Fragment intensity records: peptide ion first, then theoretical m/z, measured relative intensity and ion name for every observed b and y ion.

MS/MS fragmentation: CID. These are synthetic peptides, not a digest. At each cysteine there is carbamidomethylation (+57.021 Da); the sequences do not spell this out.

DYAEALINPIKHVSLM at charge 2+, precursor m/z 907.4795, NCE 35
263.142 1 y2
279.098 3 b2
350.135 4 b3
350.174 4 y3
449.243 1 y4
479.177 5 b4
519.792 1 y9(2+)
550.214 16 b5
576.334 2 y10(2+)
586.302 11 y5
614.832 1 b11(2+)
632.876 1 y11(2+)
663.298 45 b6
668.394 4 y12(2+)
683.362 35 b12(2+)
714.397 9 y6
732.896 99 b13(2+)
732.916 99 y13(2+)
768.434 5 y14(2+)
776.383 100 b7
776.412 100 b14(2+)
827.481 2 y7
832.954 21 b15(2+)
849.966 11 y15(2+)
890.425 14 b8
924.534 28 y8
987.478 4 b9
1038.576 36 y9
1100.562 7 b10
1151.661 18 y10
1228.657 7 b11
1264.745 8 y11
1335.782 4 y12
1365.716 2 b12
1464.785 6 b13
1464.824 6 y13
1535.861 1 y14
1551.817 1 b14
1664.901 1 b15
1698.925 1 y15

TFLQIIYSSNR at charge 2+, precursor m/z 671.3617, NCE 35
249.123 15 b2
289.162 7 y2
362.207 12 b3
370.190 1 y6(2+)
376.194 25 y3
463.226 61 y4
490.266 20 b4
547.304 25 y9(2+)
603.350 47 b5
620.838 1 y10(2+)
626.289 100 y5
716.434 41 b6
739.373 90 y6
852.457 50 y7
879.497 30 b7
966.529 12 b8
980.516 28 y8
1053.562 4 b9
1093.600 22 y9
1167.604 1 b10

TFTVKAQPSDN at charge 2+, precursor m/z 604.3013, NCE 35
248.088 4 y2
249.123 10 b2
289.171 1 b5(2+)
335.120 2 y3
350.171 2 b3
380.185 1 y7(2+)
432.173 100 y4
437.245 1 b8(2+)
449.239 6 b4
480.243 7 y9(2+)
480.761 7 b9(2+)
538.275 18 b10(2+)
553.777 1 y10(2+)
560.231 12 y5
577.334 9 b5
631.268 5 y6
648.372 9 b6
759.363 15 y7
776.430 84 b7
858.432 8 y8
873.483 2 b8
959.479 30 y9
960.515 16 b9
1075.542 4 b10
1106.548 1 y10

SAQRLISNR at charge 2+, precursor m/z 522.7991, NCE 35
159.076 8 b2
175.119 43 y1
222.122 1 b4(2+)
245.143 2 y4(2+)
278.664 3 b5(2+)
287.135 6 b3
289.162 13 y2
335.206 2 b6(2+)
376.194 92 y3
378.722 2 b7(2+)
379.735 12 y6(2+)
435.743 38 b8(2+)
443.236 54 b4
479.283 20 y8(2+)
489.278 79 y4
556.320 24 b5
602.362 100 y5
669.404 93 b6
756.436 25 b7
758.463 3 y6
870.479 85 b8
886.522 1 y7
957.559 1 y8

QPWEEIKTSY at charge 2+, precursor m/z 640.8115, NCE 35
182.081 4 y1
226.119 1 b2
269.113 10 y2
306.174 1 y5(2+)
370.161 9 y3
412.198 1 b3
435.216 1 y7(2+)
456.235 1 b7(2+)
498.256 100 y4
506.759 1 b8(2+)
528.256 36 y8(2+)
541.241 11 b4
550.275 22 b9(2+)
576.782 4 y9(2+)
611.340 29 y5
670.283 2 b5
740.383 22 y6
783.367 3 b6
869.425 9 y7
911.462 2 b7
1012.510 1 b8
1055.504 6 y8
1099.542 2 b9
1152.557 1 y9

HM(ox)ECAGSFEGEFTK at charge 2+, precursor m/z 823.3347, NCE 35
248.160 5 y2
285.102 17 b2
395.136 25 b7(2+)
395.229 25 y3
414.144 7 b3
429.206 1 y7(2+)
472.722 1 y8(2+)
501.232 1 y9(2+)
524.271 6 y4
533.192 2 b9(2+)
561.703 2 b10(2+)
574.175 8 b4
581.293 64 y5
616.766 3 y11(2+)
626.224 5 b11(2+)
645.212 17 b5
681.288 1 y12(2+)
699.758 5 b12(2+)
702.233 8 b6
710.336 22 y6
750.282 8 b13(2+)
754.805 53 y13(2+)
789.265 9 b7
857.404 21 y7
936.334 13 b8
944.436 19 y8
1001.457 82 y9
1065.376 39 b9
1072.495 40 y10
1122.398 6 b10
1232.525 52 y11
1251.441 35 b11
1361.568 100 y12
1398.509 17 b12
1499.557 11 b13
1508.603 19 y13

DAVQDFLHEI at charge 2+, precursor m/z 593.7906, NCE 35
187.071 16 b2
261.145 3 y2
286.140 39 b3
329.682 1 y5(2+)
387.195 1 y6(2+)
398.203 69 y3
414.198 11 b4
451.224 18 y7(2+)
463.722 4 b8(2+)
500.759 94 y8(2+)
511.287 34 y4
528.243 40 b9(2+)
529.225 15 b5
536.277 4 y9(2+)
658.356 36 y5
676.294 16 b6
773.383 72 y6
789.378 40 b7
901.441 100 y7
926.437 15 b8
1000.510 11 y8
1055.479 17 b9
1071.547 1 y9

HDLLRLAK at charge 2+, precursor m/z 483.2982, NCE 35
147.113 4 y1
218.150 2 y2
240.134 1 b4(2+)
244.171 2 y4(2+)
253.093 71 b2
300.713 1 y5(2+)
318.185 5 b5(2+)
331.234 5 y3
357.255 4 y6(2+)
366.177 14 b3
374.727 6 b6(2+)
410.245 58 b7(2+)
414.769 22 y7(2+)
479.261 1 b4
487.335 4 y4
600.419 30 y5
635.362 6 b5
713.503 100 y6
748.446 7 b6
819.484 26 b7
828.530 66 y7

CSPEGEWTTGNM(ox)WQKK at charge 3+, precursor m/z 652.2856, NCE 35
202.137 1 y3(2+)
248.070 5 b2
275.208 1 y2
295.176 1 y4(2+)
345.123 1 b3
403.266 1 y3
425.716 1 y6(2+)
454.226 1 y7(2+)
474.165 1 b4
504.750 1 y8(2+)
531.187 1 b5
555.274 1 y9(2+)
589.346 1 y4
660.229 1 b6
712.835 1 y11(2+)
736.381 1 y5
741.346 6 y12(2+)
805.867 2 y13(2+)
846.309 1 b7
850.424 1 y6
854.393 100 y14(2+)
897.909 3 y15(2+)
904.872 1 b15(2+)
907.445 1 y7
947.356 1 b8
1008.493 1 y8
1109.541 1 y9
1295.620 1 y10

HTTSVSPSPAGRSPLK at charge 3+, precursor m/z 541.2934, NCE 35
170.584 1 b3(2+)
179.128 1 y3(2+)
214.100 1 b4(2+)
239.114 16 b2
260.197 1 y2
329.206 1 y6(2+)
340.162 1 b3
355.677 1 b7(2+)
357.250 2 y3
399.193 2 b8(2+)
413.251 86 y8(2+)
427.194 2 b4
444.282 1 y4
447.719 3 b9(2+)
456.767 1 y9(2+)
483.238 1 b10(2+)
505.293 31 y10(2+)
511.749 1 b11(2+)
526.262 7 b5
548.809 7 y11(2+)
589.799 1 b12(2+)
598.343 3 y12(2+)
600.383 1 y5
613.294 13 b6
633.315 4 b13(2+)
641.859 15 y13(2+)
657.404 10 y6
681.842 1 b14(2+)
692.383 100 y14(2+)
710.347 1 b7
728.441 7 y7
738.384 29 b15(2+)
742.907 69 y15(2+)
797.379 12 b8
825.494 30 y8
894.432 1 b9
912.526 5 y9
965.469 1 b10
1009.579 2 y10
1096.611 1 y11

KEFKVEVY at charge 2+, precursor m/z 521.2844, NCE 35
182.081 27 y1
258.145 4 b2
267.158 1 b4(2+)
281.150 17 y2
316.692 2 b5(2+)
319.181 2 y5(2+)
381.213 2 b6(2+)
405.213 19 b3
410.192 3 y3
430.747 100 b7(2+)
457.237 4 y7(2+)
509.261 4 y4
533.308 7 b4
632.377 22 b5
637.356 6 y5
761.419 18 b6
784.424 32 y6
860.488 39 b7
913.467 62 y7